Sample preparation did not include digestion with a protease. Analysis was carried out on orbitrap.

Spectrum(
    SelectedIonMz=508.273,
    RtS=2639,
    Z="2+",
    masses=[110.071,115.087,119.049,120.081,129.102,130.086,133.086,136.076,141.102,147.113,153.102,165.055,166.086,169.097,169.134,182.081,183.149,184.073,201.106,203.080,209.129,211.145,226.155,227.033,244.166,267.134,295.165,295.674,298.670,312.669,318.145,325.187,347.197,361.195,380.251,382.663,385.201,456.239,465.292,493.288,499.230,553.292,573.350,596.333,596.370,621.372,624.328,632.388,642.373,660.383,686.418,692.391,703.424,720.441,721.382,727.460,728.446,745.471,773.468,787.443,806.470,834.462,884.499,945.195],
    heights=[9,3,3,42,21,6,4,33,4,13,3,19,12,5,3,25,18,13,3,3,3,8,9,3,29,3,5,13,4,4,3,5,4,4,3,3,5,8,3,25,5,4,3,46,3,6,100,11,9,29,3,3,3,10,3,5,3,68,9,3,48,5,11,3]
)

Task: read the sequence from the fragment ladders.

A neutral mass of 1014.531 Da follows from the precursor at m/z 508.273 with charge 2+.

y-ion series, C-terminus onward, starting at 19.018 (water plus a proton):
y1 182.081: +163.063 = Y
y2 295.165: +113.084 = L/I
y? 787.443: +492.278 = a stretch that the mass alone does not identify
y? 884.499: +97.056 = P
Spacing between the final y ion and MH+: 131.04 = M

b series from the N-terminal end, starting value H+ (1.007):
b? 385.201: +384.194 = a stretch that the mass alone does not identify
b? 456.239: +71.038 = A
b? 553.292: +97.053 = P
b? 624.328: +71.036 = A
b? 721.382: +97.054 = P
b? 834.462: +113.080 = L/I
Delta (MH+ - H2O - last b): 163.07 = Y

Across the two ladders, b 385.201 to the complement of y 787.443: 156.10 = R

For the matched peptide, MPRAPAPLY, the calculated mass is 1014.532 Da. The masses do not tell L from I, so that choice is not read from the ladders.

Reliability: 99%
Peak identities: 624.328 = b6, 806.470 = a8, 596.333 = a6, 136.076 = immonium Y, 493.288 = int(PRAPA), 182.081 = y1, 884.499 = y8, 456.239 = b4, 834.462 = b8, 295.165 = y2, 385.201 = b3, 312.669 = b6++, 361.195 = b7++, 553.292 = b5, 721.382 = b7, 201.106 = a2, 787.443 = y7